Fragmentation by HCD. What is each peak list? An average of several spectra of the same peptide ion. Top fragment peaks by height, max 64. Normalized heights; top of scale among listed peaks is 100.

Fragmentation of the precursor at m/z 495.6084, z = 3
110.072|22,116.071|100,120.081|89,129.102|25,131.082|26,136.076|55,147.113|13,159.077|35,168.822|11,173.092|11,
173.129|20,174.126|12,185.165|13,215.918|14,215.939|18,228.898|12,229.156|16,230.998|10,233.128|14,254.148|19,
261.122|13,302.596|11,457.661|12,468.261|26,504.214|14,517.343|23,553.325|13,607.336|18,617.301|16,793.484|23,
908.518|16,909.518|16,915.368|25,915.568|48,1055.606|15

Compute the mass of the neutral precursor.
A neutral mass of 1483.803 Da follows from (m/z − 1.00728) × 3.

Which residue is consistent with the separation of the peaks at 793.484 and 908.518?
Spacing 115.034 -> aspartate (D), residue mass 115.027.

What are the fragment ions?
116.071 y2-NH3^2
120.081 F immonium
136.076 Y immonium
159.077 b2
131.082 a2
129.102 y1-H2O
793.484 y6
517.343 y4
254.148 b3-H2O
607.336 y10^2
909.518 y7 13C
908.518 y7
1055.606 y8
147.113 y1

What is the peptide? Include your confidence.
ASLSAFDYLIRTK (firm)

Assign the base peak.
The ion y2-NH3^2 gives the peak at m/z 116.071; it corresponds to the last 2 residues (TK), charge 2+ after loss of ammonia.

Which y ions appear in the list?
y1, y4, y6, y7, y8 and y10.

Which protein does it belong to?
Alkyl hydroperoxide reductase subunit F (ahpF, P35340), residues 507 to 519.